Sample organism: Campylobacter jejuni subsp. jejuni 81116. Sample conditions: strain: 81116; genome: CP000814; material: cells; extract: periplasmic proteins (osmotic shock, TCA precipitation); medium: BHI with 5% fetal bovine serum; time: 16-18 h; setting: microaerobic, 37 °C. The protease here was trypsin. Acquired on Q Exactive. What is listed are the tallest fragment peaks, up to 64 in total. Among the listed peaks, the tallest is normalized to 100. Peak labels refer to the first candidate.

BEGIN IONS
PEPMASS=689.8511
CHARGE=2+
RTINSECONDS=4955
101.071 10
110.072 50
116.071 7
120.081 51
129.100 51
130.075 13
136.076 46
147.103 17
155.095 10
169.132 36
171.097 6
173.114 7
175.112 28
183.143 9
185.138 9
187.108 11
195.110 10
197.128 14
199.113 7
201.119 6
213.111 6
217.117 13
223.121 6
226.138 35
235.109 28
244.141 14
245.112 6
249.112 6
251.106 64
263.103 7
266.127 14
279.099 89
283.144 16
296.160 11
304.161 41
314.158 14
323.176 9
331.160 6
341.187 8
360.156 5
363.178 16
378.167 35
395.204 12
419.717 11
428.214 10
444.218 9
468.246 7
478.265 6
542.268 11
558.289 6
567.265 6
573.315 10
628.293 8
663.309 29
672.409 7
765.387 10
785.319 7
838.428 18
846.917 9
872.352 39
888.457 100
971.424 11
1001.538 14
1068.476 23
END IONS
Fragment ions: 120.081 imm F, 136.076 imm Y, 251.106 a2, 279.099 b2, 304.161 y2, 360.156 b3-H2O, 378.167 b3, 663.309 y5, 888.457 y7, 1001.538 y8
Interpretation: DYVIPKPFDER
Est. probability: 98%
Could also be: none found
Formula: C64H95N15O19
Theoretical neutral mass: 1377.6929 Da
Mass error: -3.8 ppm
Matched intensity: 39%
Precursor neutral mass: 1377.688 Da